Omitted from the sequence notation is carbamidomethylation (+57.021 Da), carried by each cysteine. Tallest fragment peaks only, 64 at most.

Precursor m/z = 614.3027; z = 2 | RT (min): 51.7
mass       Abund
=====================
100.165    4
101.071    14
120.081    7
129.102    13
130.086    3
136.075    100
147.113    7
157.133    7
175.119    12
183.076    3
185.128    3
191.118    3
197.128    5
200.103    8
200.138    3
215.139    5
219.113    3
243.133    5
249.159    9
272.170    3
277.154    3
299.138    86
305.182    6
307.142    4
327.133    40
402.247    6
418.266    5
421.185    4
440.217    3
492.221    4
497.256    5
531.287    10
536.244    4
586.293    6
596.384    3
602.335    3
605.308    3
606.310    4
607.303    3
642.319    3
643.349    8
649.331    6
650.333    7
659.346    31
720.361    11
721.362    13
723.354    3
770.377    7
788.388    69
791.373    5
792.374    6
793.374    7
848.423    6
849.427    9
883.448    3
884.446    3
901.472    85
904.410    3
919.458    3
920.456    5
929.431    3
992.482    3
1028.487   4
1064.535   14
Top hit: YYIEQENIR, firm
Modifications: none
Monoisotopic mass: 1226.5932 Da
Precursor error: -1.9 ppm
Intensity explained: 69%
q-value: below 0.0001
Residues the ladder does not order: N7-I8
Matched peaks:
175.119 y1+
402.247 y3+
531.287 y4+
659.346 y5+
788.388 y6+
901.472 y7+
1064.535 y8+
327.133 b2+
440.217 b3+
642.319 y5-NH3+
770.377 y6-H2O+
884.446 y7-NH3+
299.138 a2+
215.139 IE-CO internal
243.133 IE internal
249.159 YI-CO internal
277.154 YI internal
101.071 Imm-Q
136.075 Imm-Y
Likely interfering peptide: YRSELAQAQADLANCK (3+, m/z 613.30): y1+ 147.113, y2+ 307.142, y3+ 421.185, y4+ 492.221, b4+ 536.244, y5+ 605.308, b5+ 649.331, b6+ 720.361, y7+ 791.373, b7+ 848.423, b8+ 919.458

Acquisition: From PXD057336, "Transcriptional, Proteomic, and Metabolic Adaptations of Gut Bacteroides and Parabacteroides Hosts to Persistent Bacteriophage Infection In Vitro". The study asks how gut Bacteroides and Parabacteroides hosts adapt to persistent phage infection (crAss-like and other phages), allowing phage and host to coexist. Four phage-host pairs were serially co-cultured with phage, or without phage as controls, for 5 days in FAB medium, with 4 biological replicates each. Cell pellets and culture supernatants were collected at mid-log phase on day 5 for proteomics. The proteins had been digested by trypsin. The peptide ions were fragmented by HCD; the mass spectrometer was Orbitrap Exploris 480.